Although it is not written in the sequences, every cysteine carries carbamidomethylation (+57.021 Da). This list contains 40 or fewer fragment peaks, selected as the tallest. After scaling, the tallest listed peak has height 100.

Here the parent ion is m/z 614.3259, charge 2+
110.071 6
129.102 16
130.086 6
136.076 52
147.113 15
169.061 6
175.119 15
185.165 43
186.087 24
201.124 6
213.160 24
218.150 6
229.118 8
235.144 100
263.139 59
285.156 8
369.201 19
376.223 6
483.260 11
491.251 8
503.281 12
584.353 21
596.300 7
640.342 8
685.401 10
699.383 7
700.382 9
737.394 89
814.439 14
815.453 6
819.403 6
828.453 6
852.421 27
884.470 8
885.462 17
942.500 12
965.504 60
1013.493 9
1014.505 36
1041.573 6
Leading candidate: YVLDPHGEVAK, probability 90%
Modified residues: none; Formula: C56H86N14O17; Monoisotopic mass: 1226.6295 Da; Explained intensity: 72%; Backbone bonds with an ion: 7 of 10; Neutral mass: 1226.637 Da; Order not fixed by the main ion series: Y1-V2, G7-V9
Labelled peaks:
147.113 y1
218.150 y2
503.281 y5
640.342 y6
737.394 y7
369.201 y7^2+
852.421 y8
965.504 y9
483.260 y9^2+
263.139 b2
376.223 b3
491.251 b4
129.102 y1-H2O
130.086 y1-NH3
201.124 y2-NH3
235.144 a2
185.165 internal VL-CO
213.160 internal VL
229.118 internal LD
110.071 immonium H
136.076 immonium Y

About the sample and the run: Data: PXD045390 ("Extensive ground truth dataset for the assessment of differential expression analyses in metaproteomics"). Proteins were digested with trypsin. The spectra come from Orbitrap Exploris 480, and fragmentation was by HCD.